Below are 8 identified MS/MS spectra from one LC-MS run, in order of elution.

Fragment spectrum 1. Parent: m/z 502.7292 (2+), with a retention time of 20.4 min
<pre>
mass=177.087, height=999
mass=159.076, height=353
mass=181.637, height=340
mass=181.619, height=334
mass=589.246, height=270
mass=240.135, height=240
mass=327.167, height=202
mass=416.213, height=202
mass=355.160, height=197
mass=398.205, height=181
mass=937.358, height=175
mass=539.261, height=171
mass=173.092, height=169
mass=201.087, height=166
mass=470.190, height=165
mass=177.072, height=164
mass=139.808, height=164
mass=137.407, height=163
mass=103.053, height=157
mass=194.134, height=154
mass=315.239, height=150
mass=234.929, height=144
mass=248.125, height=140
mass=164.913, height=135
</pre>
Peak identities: {"y2": 177.087, "y3": 248.125, "y5": 416.213, "b2": 201.087, "b6": 589.246, "y2-H2O": 159.076, "y5-H2O": 398.205, "b4-H2O": 355.160, "a2": 173.092, "internal PAA": 240.135, "internal PAAS": 327.167}
Sequence: EAATSEPAASA - 85%

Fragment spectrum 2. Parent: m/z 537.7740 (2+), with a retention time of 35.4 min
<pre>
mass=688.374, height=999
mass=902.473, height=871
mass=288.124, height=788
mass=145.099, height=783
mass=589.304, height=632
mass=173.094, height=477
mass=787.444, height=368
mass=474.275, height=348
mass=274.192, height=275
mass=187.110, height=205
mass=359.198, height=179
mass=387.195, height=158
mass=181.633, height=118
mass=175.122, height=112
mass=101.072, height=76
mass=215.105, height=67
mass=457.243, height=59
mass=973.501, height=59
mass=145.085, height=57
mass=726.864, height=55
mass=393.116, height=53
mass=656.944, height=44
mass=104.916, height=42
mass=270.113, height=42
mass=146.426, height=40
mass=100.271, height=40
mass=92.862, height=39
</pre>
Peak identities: {"y1": 175.122, "y2": 274.192, "y4": 474.275, "y5": 589.304, "y6": 688.374, "y7": 787.444, "y8": 902.473, "b2": 173.094, "b3": 288.124, "b4": 387.195, "b3-H2O": 270.113, "a2": 145.099, "a4": 359.198, "internal DV-CO": 187.110, "internal DV": 215.105}
Sequence: TADVVDAEVR - 99%

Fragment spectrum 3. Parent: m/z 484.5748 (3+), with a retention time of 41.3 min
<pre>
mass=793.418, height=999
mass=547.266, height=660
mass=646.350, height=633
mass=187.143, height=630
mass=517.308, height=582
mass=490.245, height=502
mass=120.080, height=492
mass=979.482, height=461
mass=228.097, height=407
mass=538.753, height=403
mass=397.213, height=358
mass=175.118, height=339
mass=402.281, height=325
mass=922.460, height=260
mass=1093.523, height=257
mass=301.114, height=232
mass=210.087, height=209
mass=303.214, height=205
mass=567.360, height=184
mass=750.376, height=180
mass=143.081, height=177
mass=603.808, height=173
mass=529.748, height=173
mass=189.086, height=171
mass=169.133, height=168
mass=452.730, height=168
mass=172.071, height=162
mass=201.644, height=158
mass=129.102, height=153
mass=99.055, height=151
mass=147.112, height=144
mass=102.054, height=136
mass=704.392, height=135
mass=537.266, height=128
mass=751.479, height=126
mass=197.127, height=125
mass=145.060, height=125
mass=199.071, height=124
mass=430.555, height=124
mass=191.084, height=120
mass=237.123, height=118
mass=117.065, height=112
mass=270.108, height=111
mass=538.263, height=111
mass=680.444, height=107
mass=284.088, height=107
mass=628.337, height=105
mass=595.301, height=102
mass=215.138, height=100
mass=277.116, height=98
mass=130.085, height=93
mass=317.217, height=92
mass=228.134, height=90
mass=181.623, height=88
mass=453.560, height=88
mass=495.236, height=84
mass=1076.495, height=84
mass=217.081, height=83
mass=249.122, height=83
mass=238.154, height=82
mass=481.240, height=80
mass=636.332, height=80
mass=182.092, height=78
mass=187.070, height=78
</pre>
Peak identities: {"y1": 175.118, "y2": 303.214, "y3": 402.281, "y3(2+)": 201.644, "y4": 517.308, "y5": 646.350, "y6": 793.418, "y6(2+)": 397.213, "y7": 922.460, "y8": 979.482, "y8(2+)": 490.245, "y9": 1093.523, "y9(2+)": 547.266, "y10(2+)": 603.808, "b2": 145.060, "y5-H2O": 628.337, "y7-H2O(2+)": 452.730, "y8-H2O(2+)": 481.240, "y9-NH3": 1076.495, "y9-H2O(2+)": 538.263, "y9-NH3(2+)": 538.753, "b3-H2O": 228.097, "a2": 117.065, "internal NG": 172.071, "internal GE": 187.070, "internal TL-CO": 187.143, "internal ST": 189.086, "internal TL-H2O": 197.127, "internal TL": 215.138, "internal LN": 228.134, "internal EF-CO": 249.122, "internal EF": 277.116, "internal NGE": 301.114, "imm E": 102.054, "imm F": 120.080}
Sequence: GSTLNGEFEDVKR - 99%

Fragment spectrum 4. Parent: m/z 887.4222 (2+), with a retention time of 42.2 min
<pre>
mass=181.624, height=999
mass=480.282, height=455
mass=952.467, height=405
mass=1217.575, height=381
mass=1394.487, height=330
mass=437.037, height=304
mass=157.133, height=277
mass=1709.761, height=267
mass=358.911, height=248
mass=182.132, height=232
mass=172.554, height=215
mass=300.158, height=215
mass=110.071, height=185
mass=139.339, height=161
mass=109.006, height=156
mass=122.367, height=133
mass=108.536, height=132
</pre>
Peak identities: {"y4": 480.282, "y9": 952.467, "y11": 1217.575, "b3": 300.158, "a2": 157.133, "imm H": 110.071}
Sequence: AIDADAHQSAAQDYGIK - 90%
Protein's organism: Arabidopsis thaliana

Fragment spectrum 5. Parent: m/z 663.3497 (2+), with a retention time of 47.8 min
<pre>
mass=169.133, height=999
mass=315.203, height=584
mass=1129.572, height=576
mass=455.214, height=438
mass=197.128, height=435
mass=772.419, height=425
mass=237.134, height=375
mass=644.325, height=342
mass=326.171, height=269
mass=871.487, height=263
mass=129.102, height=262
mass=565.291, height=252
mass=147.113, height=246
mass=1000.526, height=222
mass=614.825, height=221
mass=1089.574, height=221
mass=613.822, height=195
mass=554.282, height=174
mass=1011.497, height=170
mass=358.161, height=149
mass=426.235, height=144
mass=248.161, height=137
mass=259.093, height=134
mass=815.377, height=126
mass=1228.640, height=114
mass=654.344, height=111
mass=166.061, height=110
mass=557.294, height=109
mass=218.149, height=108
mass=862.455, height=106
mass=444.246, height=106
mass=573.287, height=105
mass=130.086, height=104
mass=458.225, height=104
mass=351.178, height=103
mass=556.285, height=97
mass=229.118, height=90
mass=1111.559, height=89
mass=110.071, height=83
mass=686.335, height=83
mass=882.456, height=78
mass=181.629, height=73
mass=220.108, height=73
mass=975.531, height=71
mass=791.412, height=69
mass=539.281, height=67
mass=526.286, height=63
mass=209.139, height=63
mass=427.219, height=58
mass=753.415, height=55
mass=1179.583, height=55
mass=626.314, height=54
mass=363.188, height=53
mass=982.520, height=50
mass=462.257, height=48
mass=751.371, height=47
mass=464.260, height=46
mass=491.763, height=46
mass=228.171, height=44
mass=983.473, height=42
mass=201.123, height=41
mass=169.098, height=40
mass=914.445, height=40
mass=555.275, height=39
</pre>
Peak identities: {"y1": 147.113, "y2": 218.149, "y3": 315.203, "y4": 444.246, "y5": 573.287, "y6": 644.325, "y7": 772.419, "y8": 871.487, "y9": 1000.526, "y10": 1129.572, "y10(2+)": 565.291, "y11": 1228.640, "y11(2+)": 614.825, "b2": 197.128, "b3": 326.171, "b4": 455.214, "b5": 554.282, "b7": 753.415, "b8": 882.456, "b9": 1011.497, "b11": 1179.583, "y1-H2O": 129.102, "y1-NH3": 130.086, "y2-NH3": 201.123, "y4-H2O": 426.235, "y4-NH3": 427.219, "y5-H2O": 555.275, "y6-H2O": 626.314, "y9-H2O": 982.520, "y9-H2O(2+)": 491.763, "y10-H2O": 1111.559, "y10-H2O(2+)": 556.285, "a2": 169.133, "a5": 526.286, "prec-H2O(2+)": 654.344, "internal PA": 169.098, "internal VK": 228.171, "internal VE": 229.118, "internal EE": 259.093, "internal VEE": 358.161, "internal KAEE": 458.225}
Sequence: PVEEVKAEEPAK - 99%

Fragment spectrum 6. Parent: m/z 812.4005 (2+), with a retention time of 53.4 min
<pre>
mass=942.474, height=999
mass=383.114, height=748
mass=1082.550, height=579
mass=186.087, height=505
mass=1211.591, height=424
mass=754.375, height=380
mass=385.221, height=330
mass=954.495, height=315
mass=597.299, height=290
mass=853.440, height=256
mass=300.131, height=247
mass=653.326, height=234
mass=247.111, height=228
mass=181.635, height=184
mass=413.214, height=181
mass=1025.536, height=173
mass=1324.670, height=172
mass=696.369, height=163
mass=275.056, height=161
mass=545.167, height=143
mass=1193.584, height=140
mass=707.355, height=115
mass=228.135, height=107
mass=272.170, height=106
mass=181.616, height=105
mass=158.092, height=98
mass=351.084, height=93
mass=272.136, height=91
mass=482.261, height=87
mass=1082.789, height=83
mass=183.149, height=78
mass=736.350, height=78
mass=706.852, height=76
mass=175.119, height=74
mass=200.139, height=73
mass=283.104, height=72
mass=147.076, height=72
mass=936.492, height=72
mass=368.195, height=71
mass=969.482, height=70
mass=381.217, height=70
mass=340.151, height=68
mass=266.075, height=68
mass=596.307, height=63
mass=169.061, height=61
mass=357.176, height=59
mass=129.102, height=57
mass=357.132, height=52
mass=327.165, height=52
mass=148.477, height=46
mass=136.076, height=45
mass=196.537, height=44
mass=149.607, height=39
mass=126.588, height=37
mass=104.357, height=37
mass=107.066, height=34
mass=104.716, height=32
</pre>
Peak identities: {"y3": 381.217, "y4": 482.261, "y5": 596.307, "y6": 653.326, "y7": 754.375, "y8": 853.440, "y9": 954.495, "y10": 1025.536, "y11": 1082.550, "y12": 1211.591, "y13": 1324.670, "b2": 186.087, "b3": 300.131, "b4": 413.214, "y1-H2O": 129.102, "y12-H2O": 1193.584, "y12-H2O(2+)": 597.299, "b2-NH3": 169.061, "b3-NH3": 283.104, "a2": 158.092, "a3": 272.136, "a4": 385.221, "internal NL-CO": 200.139, "internal NL": 228.135, "internal NLE": 357.176}
Sequence: NANLEGATVTGNTSFK - 99%

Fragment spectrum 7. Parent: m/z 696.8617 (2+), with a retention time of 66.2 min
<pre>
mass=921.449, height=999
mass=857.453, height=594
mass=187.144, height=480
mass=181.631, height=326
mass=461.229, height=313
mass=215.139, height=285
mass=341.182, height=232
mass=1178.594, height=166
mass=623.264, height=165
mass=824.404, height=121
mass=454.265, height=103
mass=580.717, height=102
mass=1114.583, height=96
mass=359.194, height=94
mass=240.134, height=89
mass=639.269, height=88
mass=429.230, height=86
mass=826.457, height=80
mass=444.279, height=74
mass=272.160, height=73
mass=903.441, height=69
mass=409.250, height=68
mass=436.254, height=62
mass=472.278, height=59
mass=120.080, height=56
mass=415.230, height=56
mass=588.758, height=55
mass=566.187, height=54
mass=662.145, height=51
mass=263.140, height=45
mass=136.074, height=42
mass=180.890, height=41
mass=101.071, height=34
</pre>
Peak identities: {"y7": 824.404, "y8": 921.449, "y8(2+)": 461.229, "y11": 1178.594, "b2": 215.139, "b3": 272.160, "b4": 359.194, "b5": 472.278, "y4-CH4SO": 415.230, "y8-CH4SO": 857.453, "y8-H2O": 903.441, "y8-CH4SO(2+)": 429.230, "b4-H2O": 341.182, "b5-H2O": 454.265, "a2": 187.144, "a5": 444.279, "imm Q": 101.071, "imm F": 120.080}
Sequence: TLGSLPPTFQGM(ox)K - 90%

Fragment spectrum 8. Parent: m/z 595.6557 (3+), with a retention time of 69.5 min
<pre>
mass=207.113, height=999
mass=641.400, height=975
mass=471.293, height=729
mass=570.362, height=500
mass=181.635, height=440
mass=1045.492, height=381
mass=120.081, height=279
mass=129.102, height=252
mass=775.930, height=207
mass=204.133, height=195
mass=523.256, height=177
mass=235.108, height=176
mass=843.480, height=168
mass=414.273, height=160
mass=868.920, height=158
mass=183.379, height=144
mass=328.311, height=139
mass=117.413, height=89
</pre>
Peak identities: {"y2": 204.133, "y4": 414.273, "y5": 471.293, "y6": 570.362, "y7": 641.400, "y15(2+)": 775.930, "b2": 235.108, "b9": 1045.492, "b9(2+)": 523.256, "y1-H2O": 129.102, "a2": 207.113, "imm F": 120.081}
Sequence: SFNDKPINEVAVGPIGK - 90%

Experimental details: The biological source of the sample is Arabidopsis thaliana. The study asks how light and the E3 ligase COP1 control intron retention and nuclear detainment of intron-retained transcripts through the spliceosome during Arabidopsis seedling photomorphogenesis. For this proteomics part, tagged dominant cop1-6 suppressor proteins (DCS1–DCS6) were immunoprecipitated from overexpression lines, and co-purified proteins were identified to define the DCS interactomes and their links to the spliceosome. Recorded for this sample: genotype: DCS1 overexpression (YFP tag); treatment: immunoprecipitation bait DCS1 (YFP tag). enzyme=trypsin. Precursors were fragmented using HCD; instrument: Orbitrap Fusion.